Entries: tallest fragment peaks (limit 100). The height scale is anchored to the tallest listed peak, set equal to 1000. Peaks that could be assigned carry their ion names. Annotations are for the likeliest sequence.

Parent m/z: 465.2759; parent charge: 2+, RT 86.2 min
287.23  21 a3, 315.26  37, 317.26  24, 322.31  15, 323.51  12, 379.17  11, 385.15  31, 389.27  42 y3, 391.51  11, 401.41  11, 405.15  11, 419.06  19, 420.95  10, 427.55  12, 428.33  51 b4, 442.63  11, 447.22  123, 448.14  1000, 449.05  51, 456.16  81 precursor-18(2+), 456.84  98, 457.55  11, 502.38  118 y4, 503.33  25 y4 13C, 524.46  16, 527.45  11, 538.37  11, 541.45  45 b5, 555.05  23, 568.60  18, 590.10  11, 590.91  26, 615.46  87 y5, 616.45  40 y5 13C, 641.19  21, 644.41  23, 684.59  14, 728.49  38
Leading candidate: NSLILGFR[+10.0083] - confident, 98%
Mass error: +0.3 ppm
Matched intensity: 23%
Backbone bonds with an ion: 3 of 7
Protein match: Leucine-rich PPR motif-containing protein, mitochondrial (Lrpprc, Q6PB66)
Organism: Mus musculus
Observed mass: 928.537 Da
Order taken from the database: N1-L3, G6-R8

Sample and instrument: The sample comes from Mus musculus. Protein cleavage by trypsin. Acquisition: CID on Orbitrap Fusion. Fragment m/z values are accurate only to about 0.5.